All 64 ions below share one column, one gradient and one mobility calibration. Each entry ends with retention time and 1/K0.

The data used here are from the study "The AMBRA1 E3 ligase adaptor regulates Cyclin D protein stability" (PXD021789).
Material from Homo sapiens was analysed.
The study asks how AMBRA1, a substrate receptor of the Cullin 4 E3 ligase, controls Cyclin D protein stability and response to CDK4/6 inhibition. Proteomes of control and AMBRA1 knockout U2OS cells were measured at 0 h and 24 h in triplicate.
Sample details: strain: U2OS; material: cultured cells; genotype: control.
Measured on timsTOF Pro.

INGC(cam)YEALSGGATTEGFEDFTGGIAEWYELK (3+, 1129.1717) RT 35.7 min; 1/K0 = 1.161
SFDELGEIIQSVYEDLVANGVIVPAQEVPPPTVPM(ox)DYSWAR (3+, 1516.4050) RT 47.1 min; 1/K0 = 1.240
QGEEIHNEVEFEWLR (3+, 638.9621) RT 23.3 min; 1/K0 = 0.858
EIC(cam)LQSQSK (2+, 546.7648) RT 6.7 min; 1/K0 = 0.870
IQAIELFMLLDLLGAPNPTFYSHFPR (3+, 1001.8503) RT 46.9 min; 1/K0 = 1.086
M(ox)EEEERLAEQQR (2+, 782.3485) RT 5.9 min; 1/K0 = 1.018
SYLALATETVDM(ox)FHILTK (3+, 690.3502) RT 32.9 min; 1/K0 = 0.939
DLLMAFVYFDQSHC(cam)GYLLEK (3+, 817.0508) RT 37.0 min; 1/K0 = 1.023
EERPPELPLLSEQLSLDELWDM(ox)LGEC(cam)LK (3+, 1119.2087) RT 42.2 min; 1/K0 = 1.109
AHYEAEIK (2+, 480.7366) RT 3.9 min; 1/K0 = 0.855
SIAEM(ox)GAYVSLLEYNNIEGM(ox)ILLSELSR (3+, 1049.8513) RT 39.9 min; 1/K0 = 1.088
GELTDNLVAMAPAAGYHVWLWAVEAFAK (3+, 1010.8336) RT 46.1 min; 1/K0 = 1.090
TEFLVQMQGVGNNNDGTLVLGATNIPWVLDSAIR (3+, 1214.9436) RT 40.3 min; 1/K0 = 1.159
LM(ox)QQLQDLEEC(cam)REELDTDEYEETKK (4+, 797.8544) RT 19.6 min; 1/K0 = 0.982
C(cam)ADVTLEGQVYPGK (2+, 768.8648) RT 16.2 min; 1/K0 = 1.032
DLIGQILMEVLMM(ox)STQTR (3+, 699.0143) RT 47.1 min; 1/K0 = 0.963
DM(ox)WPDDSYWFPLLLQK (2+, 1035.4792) RT 38.1 min; 1/K0 = 1.228
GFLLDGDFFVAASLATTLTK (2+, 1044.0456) RT 42.5 min; 1/K0 = 1.233
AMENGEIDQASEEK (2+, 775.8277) RT 8.1 min; 1/K0 = 0.996
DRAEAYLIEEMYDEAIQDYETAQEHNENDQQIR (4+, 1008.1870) RT 36.6 min; 1/K0 = 1.114
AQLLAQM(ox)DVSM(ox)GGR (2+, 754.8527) RT 12.2 min; 1/K0 = 1.020
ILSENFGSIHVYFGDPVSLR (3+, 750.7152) RT 29.8 min; 1/K0 = 0.937
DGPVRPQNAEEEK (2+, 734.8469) RT 4.2 min; 1/K0 = 0.998
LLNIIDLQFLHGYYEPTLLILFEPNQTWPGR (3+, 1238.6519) RT 45.2 min; 1/K0 = 1.203
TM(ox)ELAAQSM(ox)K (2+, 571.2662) RT 1.1 min; 1/K0 = 0.873
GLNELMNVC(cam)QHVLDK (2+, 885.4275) RT 23.1 min; 1/K0 = 1.152
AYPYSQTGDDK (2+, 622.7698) RT 6.2 min; 1/K0 = 0.917
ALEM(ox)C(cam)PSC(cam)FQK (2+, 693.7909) RT 10.9 min; 1/K0 = 0.957
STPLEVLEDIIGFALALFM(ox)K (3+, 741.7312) RT 47.6 min; 1/K0 = 1.006
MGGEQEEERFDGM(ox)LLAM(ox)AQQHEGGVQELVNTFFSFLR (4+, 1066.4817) RT 45.9 min; 1/K0 = 1.034
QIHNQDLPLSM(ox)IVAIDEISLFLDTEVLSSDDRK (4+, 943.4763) RT 43.2 min; 1/K0 = 1.112
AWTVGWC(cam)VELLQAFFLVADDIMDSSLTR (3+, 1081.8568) RT 47.3 min; 1/K0 = 1.269
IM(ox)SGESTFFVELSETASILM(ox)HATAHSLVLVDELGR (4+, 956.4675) RT 46.2 min; 1/K0 = 1.089
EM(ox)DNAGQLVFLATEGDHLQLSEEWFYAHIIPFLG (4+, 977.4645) RT 45.9 min; 1/K0 = 1.161
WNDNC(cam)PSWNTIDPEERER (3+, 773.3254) RT 18.8 min; 1/K0 = 0.892
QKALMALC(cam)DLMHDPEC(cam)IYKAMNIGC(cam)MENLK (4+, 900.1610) RT 35.3 min; 1/K0 = 1.073
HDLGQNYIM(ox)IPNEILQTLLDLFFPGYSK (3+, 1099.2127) RT 47.2 min; 1/K0 = 1.082
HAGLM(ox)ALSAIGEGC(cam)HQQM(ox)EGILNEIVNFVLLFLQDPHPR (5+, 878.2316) RT 47.0 min; 1/K0 = 1.091
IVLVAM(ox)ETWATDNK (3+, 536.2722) RT 14.2 min; 1/K0 = 0.864
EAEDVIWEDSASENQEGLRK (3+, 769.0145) RT 17.4 min; 1/K0 = 0.981
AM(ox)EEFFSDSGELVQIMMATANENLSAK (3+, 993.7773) RT 39.6 min; 1/K0 = 1.191
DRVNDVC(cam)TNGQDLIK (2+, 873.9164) RT 13.6 min; 1/K0 = 1.128
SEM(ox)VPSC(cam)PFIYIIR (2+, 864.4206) RT 28.7 min; 1/K0 = 1.096
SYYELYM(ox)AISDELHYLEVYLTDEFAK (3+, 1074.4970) RT 47.0 min; 1/K0 = 1.224
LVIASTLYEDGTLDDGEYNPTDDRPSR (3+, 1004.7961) RT 23.6 min; 1/K0 = 1.035
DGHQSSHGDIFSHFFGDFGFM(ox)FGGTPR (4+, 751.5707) RT 32.9 min; 1/K0 = 0.983
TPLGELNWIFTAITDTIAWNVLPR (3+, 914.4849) RT 47.2 min; 1/K0 = 1.133
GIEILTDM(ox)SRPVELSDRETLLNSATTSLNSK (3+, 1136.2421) RT 25.4 min; 1/K0 = 1.182
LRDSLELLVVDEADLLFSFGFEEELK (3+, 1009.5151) RT 46.9 min; 1/K0 = 1.087
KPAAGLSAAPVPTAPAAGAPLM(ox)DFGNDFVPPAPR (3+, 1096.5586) RT 28.2 min; 1/K0 = 1.099
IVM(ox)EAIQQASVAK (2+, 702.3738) RT 13.1 min; 1/K0 = 1.009
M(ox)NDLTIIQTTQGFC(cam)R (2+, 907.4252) RT 22.0 min; 1/K0 = 1.118
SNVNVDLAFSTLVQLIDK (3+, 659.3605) RT 41.9 min; 1/K0 = 0.950
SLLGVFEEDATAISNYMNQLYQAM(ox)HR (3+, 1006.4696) RT 45.5 min; 1/K0 = 1.102
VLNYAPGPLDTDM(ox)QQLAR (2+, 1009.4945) RT 20.5 min; 1/K0 = 1.158
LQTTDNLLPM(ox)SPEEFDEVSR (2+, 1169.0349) RT 24.0 min; 1/K0 = 1.251
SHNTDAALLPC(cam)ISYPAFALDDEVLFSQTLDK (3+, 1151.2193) RT 37.6 min; 1/K0 = 1.128
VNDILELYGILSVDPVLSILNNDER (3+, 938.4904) RT 46.0 min; 1/K0 = 1.024
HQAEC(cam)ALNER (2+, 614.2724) RT 0.4 min; 1/K0 = 0.913
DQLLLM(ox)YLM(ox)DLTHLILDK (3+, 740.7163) RT 47.0 min; 1/K0 = 0.982
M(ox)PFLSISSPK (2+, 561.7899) RT 18.4 min; 1/K0 = 0.930
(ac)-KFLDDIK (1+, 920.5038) RT 21.0 min; 1/K0 = 1.265
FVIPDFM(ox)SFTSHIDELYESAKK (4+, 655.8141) RT 34.7 min; 1/K0 = 0.928
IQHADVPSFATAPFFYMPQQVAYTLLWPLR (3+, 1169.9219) RT 45.3 min; 1/K0 = 1.162